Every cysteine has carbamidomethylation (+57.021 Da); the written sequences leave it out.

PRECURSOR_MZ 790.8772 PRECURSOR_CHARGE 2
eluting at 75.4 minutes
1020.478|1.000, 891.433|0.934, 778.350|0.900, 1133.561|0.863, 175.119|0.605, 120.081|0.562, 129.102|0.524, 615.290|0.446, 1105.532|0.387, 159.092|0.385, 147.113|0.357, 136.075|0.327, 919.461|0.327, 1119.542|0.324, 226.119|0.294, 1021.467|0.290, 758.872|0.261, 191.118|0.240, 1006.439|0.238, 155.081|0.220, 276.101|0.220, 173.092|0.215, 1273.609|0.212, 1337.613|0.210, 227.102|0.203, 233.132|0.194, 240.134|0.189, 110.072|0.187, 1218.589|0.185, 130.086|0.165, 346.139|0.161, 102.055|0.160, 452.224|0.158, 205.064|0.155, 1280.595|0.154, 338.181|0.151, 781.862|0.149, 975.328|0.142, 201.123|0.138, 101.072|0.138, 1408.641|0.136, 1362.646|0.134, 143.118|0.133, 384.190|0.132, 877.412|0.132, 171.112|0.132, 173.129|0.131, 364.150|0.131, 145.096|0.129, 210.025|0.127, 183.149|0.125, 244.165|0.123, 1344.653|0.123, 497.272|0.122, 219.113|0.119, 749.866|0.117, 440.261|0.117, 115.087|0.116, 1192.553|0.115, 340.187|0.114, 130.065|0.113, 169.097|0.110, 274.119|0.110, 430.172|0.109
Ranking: {"ATAGM(ox)LELYYNYR": 0.99}
Intensity explained: 51%; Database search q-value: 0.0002
Peak labels: 1020.478 y7, 891.433 y6, 778.350 y5, 1133.561 y8, 175.119 y1, 615.290 y4, 136.075 immonium Y, 226.119 b3-H2O, 758.872 parent-CH4SO++, 155.081 b2-H2O, 276.101 int. AGM(ox), 173.092 b2, 1337.613 y10, 102.055 immonium E, 452.224 y3, 205.064 int. GM(ox), 1280.595 y9, 338.181 y2, 781.862 parent-H2O++, 1408.641 y11, 145.096 a2, 1344.653 y11-CH4SO, 497.272 b6-CH4SO, 430.172 b5-H2O

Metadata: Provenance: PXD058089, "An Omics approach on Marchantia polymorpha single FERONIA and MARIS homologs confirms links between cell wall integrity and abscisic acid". Sample species: Marchantia polymorpha. The study compares Marchantia polymorpha knock-down mutants of the FERONIA homolog (Mpfer-1) and the MARIS homolog (Mpmri-1) with wild-type Tak-1 and Tak-2 by transcriptomics and proteomics. It asks how these cell wall integrity components regulate defense and abscisic acid responses. Sample conditions: run type: fraction series; material: thallus with rhizoids; pooled conditions: Tak-1, Tak-2, Mpfer-1, Mpmri-1; extract: strong cation exchange fractionation; fraction: SCX fraction 8. Digestion: trypsin. Fragmentation: HCD; instrument: Q Exactive Plus.